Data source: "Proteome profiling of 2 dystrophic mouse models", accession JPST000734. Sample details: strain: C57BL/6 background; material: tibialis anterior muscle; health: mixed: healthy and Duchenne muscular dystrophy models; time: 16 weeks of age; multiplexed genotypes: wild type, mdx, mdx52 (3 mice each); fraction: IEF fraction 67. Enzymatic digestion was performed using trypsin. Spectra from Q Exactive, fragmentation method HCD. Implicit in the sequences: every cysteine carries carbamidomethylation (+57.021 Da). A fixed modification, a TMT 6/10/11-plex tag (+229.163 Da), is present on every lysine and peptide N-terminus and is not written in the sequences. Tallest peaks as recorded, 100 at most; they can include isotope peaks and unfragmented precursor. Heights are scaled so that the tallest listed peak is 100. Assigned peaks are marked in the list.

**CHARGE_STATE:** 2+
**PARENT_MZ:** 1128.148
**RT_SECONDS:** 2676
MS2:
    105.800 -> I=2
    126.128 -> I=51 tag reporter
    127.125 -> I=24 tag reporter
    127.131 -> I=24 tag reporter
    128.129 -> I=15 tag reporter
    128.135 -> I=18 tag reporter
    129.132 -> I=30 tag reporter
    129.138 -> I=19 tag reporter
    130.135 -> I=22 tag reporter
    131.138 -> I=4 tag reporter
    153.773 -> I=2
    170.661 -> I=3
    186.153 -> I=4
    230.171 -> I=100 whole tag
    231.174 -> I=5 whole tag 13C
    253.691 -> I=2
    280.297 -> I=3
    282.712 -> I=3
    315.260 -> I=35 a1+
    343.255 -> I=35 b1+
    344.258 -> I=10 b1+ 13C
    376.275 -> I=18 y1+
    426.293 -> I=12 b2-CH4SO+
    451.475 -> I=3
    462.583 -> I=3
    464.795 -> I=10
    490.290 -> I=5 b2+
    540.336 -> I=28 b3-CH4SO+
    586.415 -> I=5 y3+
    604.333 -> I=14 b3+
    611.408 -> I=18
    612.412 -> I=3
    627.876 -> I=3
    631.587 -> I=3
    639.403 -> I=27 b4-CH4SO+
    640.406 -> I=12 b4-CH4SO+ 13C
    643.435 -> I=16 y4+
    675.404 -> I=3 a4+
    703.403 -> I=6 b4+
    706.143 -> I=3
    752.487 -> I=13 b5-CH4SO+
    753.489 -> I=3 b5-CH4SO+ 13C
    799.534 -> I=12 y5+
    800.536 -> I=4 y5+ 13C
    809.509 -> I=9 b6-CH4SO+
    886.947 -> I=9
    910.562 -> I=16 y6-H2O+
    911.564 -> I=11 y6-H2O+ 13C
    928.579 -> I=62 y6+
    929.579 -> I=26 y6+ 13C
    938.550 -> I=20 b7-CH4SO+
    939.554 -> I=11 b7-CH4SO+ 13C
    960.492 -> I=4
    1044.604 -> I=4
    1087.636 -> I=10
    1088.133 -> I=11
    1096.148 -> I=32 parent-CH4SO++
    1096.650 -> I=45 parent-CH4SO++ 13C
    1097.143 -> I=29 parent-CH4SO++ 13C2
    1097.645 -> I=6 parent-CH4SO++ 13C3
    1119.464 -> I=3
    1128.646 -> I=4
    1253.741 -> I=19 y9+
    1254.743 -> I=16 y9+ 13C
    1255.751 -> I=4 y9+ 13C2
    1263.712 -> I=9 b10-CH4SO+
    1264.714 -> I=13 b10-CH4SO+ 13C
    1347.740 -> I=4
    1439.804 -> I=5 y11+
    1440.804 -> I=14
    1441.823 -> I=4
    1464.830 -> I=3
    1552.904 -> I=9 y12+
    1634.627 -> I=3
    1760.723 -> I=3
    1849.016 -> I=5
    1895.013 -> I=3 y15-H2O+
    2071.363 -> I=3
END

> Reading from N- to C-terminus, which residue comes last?
Lysine, symbol K.

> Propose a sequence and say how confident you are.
{"IM[Oxidation]NVIGEPIDERGPIK": "99%"}